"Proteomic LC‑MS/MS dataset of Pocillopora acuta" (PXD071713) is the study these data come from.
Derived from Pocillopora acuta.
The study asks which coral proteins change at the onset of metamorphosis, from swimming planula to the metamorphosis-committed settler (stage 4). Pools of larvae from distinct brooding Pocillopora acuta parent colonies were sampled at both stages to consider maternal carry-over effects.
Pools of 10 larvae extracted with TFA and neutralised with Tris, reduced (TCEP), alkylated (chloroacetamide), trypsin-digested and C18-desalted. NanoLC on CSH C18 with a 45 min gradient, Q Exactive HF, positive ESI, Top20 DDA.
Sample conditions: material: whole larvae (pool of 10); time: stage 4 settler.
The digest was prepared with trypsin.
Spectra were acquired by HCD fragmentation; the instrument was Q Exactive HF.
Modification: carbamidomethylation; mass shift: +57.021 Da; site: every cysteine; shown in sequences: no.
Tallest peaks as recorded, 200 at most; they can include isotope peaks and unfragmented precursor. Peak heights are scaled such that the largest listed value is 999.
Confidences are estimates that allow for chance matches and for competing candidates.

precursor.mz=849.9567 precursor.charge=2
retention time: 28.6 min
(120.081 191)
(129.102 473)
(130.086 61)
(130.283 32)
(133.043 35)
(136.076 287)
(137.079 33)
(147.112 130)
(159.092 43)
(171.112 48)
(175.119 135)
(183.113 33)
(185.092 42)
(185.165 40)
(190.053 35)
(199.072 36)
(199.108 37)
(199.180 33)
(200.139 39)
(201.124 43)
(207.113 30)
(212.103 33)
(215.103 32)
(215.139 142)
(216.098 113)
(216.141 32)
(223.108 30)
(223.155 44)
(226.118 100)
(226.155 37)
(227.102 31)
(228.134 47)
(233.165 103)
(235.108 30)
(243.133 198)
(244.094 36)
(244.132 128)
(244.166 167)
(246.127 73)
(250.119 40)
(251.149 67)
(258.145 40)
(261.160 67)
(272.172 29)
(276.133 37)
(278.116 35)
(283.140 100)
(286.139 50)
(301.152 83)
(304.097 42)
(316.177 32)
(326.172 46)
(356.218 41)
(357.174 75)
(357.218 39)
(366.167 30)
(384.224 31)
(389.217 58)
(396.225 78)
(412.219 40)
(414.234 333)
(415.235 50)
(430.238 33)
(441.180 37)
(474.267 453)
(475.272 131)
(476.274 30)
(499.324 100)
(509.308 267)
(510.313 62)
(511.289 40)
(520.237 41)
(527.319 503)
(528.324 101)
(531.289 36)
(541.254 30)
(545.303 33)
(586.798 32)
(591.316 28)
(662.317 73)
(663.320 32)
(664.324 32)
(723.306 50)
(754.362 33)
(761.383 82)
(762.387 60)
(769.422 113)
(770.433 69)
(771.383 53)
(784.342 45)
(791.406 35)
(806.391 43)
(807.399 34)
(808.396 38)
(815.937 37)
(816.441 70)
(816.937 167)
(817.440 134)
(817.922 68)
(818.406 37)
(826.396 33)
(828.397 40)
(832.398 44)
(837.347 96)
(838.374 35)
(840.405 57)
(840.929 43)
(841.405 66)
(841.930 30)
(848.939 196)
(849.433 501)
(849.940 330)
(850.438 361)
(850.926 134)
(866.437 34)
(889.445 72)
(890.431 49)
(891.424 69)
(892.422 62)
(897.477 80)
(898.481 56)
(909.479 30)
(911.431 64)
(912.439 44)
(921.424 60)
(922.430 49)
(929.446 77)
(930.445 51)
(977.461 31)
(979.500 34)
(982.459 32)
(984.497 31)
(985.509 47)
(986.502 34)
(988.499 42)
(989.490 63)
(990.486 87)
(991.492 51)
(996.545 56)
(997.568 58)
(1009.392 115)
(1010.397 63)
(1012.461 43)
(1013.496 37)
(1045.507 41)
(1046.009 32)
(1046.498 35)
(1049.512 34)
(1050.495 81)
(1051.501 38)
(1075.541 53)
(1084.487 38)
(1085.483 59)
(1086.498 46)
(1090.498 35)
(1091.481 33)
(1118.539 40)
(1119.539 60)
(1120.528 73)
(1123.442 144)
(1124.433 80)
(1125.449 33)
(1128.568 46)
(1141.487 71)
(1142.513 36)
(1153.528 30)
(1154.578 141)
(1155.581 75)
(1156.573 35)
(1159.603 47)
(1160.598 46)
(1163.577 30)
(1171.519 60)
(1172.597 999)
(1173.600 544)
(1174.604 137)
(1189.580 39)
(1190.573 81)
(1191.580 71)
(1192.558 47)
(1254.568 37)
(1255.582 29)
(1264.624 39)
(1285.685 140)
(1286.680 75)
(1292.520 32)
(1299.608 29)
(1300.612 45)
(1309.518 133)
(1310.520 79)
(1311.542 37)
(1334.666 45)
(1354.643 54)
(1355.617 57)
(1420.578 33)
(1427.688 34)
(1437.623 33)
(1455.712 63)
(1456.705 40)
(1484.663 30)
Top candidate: IGDKLPSVQVMEGTPK
Est. probability: 99%
Modified residues: none | Molecular formula: C74H127N19O24S | Precursor error: -2.0 ppm | Share of listed intensity explained: 32% | Bond coverage: 10 of 15 | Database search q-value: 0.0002 | Measured neutral mass: 1697.899 Da | Order not fixed by the main ion series: I1-G2, S7-V8, M11-T14
Explained peaks: 147.112 is y1, 244.166 is y2, 662.317 is y6, 761.383 is y7, 889.445 is y8, 1075.541 is y10, 1172.597 is y11, 586.798 is y11++, 1285.685 is y12, 171.112 is b2, 286.139 is b3, 414.234 is b4, 527.319 is b5, 129.102 is y1-H2O, 130.086 is y1-NH3, 226.155 is y2-H2O, 384.224 is y4-H2O, 1154.578 is y11-H2O, 396.225 is b4-H2O, 509.308 is b5-H2O, 258.145 is a3, 499.324 is a5, 301.152 is int(GDK), 412.219 is int(PSVQ), 511.289 is int(PSVQV), 415.235 is b4 13C, 510.313 is b5-H2O 13C, 528.324 is b5 13C, 663.320 is y6 13C, 762.387 is y7 13C, 1155.581 is y11-H2O 13C, 1173.600 is y11 13C, 1174.604 is y11 13C2, 1286.680 is y12 13C
Likely co-fragmented peptide: CLYTLESQTDTEIK/2 at m/z 850.91, with 1050.495 is y9, 1163.577 is y10, 1264.624 is y11, 1427.688 is y12